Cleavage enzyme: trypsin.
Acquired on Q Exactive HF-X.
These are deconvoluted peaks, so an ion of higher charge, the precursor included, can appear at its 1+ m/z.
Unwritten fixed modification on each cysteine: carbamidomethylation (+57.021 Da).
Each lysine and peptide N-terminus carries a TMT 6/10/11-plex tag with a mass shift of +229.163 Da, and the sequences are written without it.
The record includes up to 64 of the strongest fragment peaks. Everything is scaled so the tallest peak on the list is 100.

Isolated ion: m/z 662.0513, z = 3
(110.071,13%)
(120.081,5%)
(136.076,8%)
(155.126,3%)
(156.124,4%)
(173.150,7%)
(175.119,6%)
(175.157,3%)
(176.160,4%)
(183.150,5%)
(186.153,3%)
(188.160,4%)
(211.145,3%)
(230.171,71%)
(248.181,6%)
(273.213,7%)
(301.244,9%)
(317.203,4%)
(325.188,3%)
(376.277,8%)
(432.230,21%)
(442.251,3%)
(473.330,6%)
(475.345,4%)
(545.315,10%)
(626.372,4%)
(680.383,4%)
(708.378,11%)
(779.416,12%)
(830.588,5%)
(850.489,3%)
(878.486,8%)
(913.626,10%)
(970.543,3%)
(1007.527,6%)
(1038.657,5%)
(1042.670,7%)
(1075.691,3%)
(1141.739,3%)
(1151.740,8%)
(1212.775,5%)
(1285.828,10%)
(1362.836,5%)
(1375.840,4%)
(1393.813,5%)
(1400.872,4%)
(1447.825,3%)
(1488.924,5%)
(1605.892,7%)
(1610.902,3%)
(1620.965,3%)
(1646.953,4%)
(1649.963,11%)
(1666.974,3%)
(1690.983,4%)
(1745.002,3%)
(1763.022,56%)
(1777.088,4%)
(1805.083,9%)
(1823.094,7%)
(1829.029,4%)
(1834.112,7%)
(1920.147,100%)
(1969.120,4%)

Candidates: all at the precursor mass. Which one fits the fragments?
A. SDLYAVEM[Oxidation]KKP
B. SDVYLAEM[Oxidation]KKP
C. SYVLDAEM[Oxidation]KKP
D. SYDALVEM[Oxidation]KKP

SDLYAVEM[Oxidation]KKP, option A. Count of matched b and y ions: 9 for A, 6 for B, 5 for C and 6 for D.

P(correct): 0.99
Fragment ions: y2 at 473.330, y3 at 830.588, b1 at 317.203, b2 at 432.230, b3 at 545.315, b4 at 708.378, b5 at 779.416, b6 at 878.486, b7 at 1007.527, y4-CH4SO at 913.626, y5-CH4SO at 1042.670, y6-CH4SO at 1141.739, y7-CH4SO at 1212.775, y8-CH4SO at 1375.840, y9-CH4SO at 1488.924, b9-CH4SO at 1447.825, b10-CH4SO at 1805.083, a4 at 680.383, a6 at 850.489, immonium Y at 136.076, cleaved tag at 230.171